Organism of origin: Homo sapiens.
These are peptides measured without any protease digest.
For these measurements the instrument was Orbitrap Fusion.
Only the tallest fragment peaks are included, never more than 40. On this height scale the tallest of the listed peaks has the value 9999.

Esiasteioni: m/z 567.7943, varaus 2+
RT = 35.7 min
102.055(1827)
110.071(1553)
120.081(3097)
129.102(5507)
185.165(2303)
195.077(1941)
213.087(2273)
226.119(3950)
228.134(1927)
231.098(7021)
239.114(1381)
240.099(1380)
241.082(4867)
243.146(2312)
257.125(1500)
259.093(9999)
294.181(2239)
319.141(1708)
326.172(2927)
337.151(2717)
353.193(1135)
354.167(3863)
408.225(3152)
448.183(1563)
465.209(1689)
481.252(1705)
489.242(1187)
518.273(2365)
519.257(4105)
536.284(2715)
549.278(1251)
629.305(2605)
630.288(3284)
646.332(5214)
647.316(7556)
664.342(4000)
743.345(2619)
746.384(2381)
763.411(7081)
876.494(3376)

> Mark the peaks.
* 259.09 = b2
* 647.32 = y5-NH3
* 763.41 = y6
* 231.10 = a2
* 241.08 = b2-H2O
* 519.26 = y4-NH3
* 664.34 = y5
* 354.17 = b3-H2O
* 876.49 = y7
* 408.23 = y3
* 120.08 = immonium F
* 536.28 = y4
* 746.38 = y6-NH3
* 518.27 = y4-H2O
* 243.15 = int(NK)
* 294.18 = y2
* 228.13 = int(VQ)
* 102.06 = a1
* 257.13 = int(QQ)

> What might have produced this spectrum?
EEIVQQNKF (confident)

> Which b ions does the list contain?
b2.

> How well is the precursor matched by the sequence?
With a calculated m/z of 567.7931, the error comes to +2.1 ppm.

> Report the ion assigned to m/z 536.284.
What appears at m/z 536.284 is y4, namely the last 4 residues (QNKF), charge 1+.

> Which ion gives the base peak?
It is b2 at m/z 259.093: the first 2 residues (EE), charge 1+.